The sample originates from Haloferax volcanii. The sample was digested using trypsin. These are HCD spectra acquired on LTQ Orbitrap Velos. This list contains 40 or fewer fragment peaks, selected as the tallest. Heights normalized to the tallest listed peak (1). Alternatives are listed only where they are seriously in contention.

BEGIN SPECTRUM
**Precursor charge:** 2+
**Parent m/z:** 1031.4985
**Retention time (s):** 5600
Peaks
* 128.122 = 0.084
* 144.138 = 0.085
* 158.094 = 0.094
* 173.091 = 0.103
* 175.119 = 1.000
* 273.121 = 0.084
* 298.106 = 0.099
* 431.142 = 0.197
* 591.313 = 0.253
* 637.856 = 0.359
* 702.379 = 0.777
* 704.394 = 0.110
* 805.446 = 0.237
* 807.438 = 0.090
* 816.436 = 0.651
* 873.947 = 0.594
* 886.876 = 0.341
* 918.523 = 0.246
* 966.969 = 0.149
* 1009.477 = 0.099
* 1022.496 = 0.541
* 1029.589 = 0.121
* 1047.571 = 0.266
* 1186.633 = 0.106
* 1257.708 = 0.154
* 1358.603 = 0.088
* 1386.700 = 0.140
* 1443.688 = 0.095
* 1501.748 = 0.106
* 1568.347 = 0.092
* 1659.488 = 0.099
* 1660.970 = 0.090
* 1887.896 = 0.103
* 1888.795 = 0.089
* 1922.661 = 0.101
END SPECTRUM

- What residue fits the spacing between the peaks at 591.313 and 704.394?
  The observed gap, 113.081, agrees with the residue mass of leucine or isoleucine (L/I), 113.084.

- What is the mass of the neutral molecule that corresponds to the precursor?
  2060.982 Da, the result of (m/z minus 1.00728) times 2.

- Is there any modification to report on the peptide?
  No, none to report.

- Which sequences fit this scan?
  EADDLDEARELTLSTIDR (prob. 99%)

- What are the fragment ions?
  y1-NH3 (158.09), a2 (173.09), y1 (175.12), y2-NH3 (273.12), b3-H2O (298.11), b4 (431.14), y5 (591.31), y11++ (637.86), y12++ (702.38), y6 (704.39), y7 (805.45), y14-H2O++ (807.44), y14++ (816.44), y15++ (873.95), y8 (918.52), y17++ (966.97), prec-H2O++ (1022.50), y9 (1047.57), y10-NH3 (1186.63), b12 (1358.60), y13-NH3 (1501.75), b17 (1887.90)

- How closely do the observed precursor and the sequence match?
  Theoretical m/z 1031.5004; mass error -1.8 ppm.